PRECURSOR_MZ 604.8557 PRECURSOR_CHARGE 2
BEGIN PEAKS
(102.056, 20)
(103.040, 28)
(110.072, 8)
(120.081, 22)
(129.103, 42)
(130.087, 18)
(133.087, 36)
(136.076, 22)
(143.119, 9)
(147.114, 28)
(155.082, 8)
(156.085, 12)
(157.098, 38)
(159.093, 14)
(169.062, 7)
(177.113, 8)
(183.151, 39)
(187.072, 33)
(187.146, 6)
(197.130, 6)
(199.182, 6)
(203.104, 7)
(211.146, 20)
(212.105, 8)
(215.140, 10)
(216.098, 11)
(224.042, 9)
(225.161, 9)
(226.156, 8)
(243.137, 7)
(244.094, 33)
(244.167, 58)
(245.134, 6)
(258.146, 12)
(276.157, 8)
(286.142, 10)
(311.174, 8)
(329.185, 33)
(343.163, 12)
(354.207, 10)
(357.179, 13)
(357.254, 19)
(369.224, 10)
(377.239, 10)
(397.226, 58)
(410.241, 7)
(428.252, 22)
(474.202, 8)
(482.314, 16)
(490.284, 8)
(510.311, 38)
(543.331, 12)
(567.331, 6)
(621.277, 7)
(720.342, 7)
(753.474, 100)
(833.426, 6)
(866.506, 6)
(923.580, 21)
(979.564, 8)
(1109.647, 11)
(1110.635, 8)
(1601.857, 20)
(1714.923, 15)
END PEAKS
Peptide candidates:
1) VGQ[Deamidated]GLPLWLPK | confident
PTMs: deamidation on Q3 | Theoretical neutral mass: 1207.6965 Da | Intensity explained: 49% | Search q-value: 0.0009 | Observed mass: 1207.697 Da | Order taken from the database: P6-L7
Assigned peaks: 147.114 y1, 244.167 y2, 357.254 y3, 543.331 y4, 753.474 y6, 377.239 y6²⁺, 923.580 y8, 1109.647 y10, 157.098 b2, 286.142 b3, 343.163 b4, 130.087 y1-NH3, 226.156 y2-H2O, 129.103 a2, 258.146 a3, 244.094 int GQ[Deamidated]G, 357.179 int GQ[Deamidated]GL, 397.226 int PLW, 510.311 int LPLW, 159.093 W immonium

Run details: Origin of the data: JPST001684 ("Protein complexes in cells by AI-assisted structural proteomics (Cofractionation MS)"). Species of origin: Bacillus subtilis subsp. subtilis str. 168. Conditions of this sample: strain: 168. The enzyme used for digestion was trypsin. Acquisition was done on Q Exactive.